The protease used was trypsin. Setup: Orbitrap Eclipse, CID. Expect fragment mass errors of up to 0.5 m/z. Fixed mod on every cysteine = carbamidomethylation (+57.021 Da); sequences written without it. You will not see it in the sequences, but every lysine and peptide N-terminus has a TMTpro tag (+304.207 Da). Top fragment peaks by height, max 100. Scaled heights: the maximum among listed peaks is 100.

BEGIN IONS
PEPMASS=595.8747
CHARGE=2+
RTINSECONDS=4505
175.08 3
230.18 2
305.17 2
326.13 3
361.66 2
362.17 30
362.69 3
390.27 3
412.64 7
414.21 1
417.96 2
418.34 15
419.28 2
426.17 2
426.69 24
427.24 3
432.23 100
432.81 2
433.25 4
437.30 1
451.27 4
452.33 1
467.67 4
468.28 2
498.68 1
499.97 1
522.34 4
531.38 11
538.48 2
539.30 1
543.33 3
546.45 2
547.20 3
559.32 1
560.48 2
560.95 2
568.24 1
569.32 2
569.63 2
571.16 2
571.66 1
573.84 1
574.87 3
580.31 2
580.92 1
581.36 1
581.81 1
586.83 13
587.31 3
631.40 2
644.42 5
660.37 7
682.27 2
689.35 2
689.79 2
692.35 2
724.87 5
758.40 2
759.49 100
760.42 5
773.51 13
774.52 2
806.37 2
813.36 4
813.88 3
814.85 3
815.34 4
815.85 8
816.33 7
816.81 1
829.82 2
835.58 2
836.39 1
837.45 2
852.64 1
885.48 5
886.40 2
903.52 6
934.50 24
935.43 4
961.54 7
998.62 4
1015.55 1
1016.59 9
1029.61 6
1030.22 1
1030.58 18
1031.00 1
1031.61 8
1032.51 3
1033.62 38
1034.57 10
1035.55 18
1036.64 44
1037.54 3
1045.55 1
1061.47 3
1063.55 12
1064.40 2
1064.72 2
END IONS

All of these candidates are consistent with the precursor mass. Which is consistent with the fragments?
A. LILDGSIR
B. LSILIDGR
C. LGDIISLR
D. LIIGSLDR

LILDGSIR (A). Matched b and y ions by option: 12 for A, 5 for B, 6 for C and 8 for D.

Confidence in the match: 0.99
Fragment annotation: 175.08 -> y1 +R | 432.23 -> y4 +GSI | 547.20 -> y5 +D | 660.37 -> y6 +L | 773.51 -> y7 +I | 418.34 -> b1 +L | 531.38 -> b2 +I | 644.42 -> b3 +L | 759.49 -> b4 +D | 903.52 -> b6 +GS | 1016.59 -> b7 +I | 885.48 -> b6-H2O | 998.62 -> b7-H2O | 390.27 -> a1 | 586.83 -> prec-H2O 2+ | 419.28 -> b1 iso1 | 760.42 -> b4 iso1 | 774.52 -> y7 iso1 | 886.40 -> b6-H2O iso1